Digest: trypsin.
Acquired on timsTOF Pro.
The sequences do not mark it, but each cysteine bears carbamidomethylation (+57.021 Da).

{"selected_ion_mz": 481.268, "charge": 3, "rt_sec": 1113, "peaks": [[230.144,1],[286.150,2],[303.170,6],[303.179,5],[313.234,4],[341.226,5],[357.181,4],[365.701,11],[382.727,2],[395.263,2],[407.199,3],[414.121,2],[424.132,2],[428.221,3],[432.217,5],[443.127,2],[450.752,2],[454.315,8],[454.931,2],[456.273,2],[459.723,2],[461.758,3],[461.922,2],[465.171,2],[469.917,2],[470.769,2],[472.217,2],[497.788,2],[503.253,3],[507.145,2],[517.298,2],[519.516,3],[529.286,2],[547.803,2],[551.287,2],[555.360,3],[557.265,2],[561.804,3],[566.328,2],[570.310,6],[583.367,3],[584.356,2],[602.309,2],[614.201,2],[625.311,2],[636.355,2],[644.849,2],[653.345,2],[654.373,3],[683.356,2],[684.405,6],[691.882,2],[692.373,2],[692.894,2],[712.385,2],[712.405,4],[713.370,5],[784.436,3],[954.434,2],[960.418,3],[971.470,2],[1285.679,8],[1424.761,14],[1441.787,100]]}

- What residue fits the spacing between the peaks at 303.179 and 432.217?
  Peak-to-peak difference 129.038; matches glutamate (E), residue mass 129.043.

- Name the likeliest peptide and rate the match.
  RAILEEARAEQR (near certain)

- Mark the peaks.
  y2-NH3 (286.15); y2 (303.18); a3 (313.23); b3 (341.23); y6-NH3^2+ (357.18); y6^2+ (365.70); int. EARA (428.22); y3 (432.22); b4 (454.32); b8-NH3^2+ (461.76); y4 (503.25); y9^2+ (551.29); a5 (555.36); b10-NH3^2+ (561.80); b5-NH3 (566.33); b10^2+ (570.31); b5 (583.37); a6 (684.41); y6-H2O (712.39); b6 (712.41); y6-NH3 (713.37); y8-NH3 (971.47); y11 (1285.68); parent (1441.79)

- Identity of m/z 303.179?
  Ion y2 is the peak at m/z 303.179: the last 2 residues (QR), charge 1+.

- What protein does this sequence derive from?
  30S ribosomal protein S1 (CCNA_03702, A0A0H3CCW5), residues 181 to 192.

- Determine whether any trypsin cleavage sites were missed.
  2 in total, after R1 and R8.

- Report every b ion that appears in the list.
  b3, b4, b5, b6 and b10.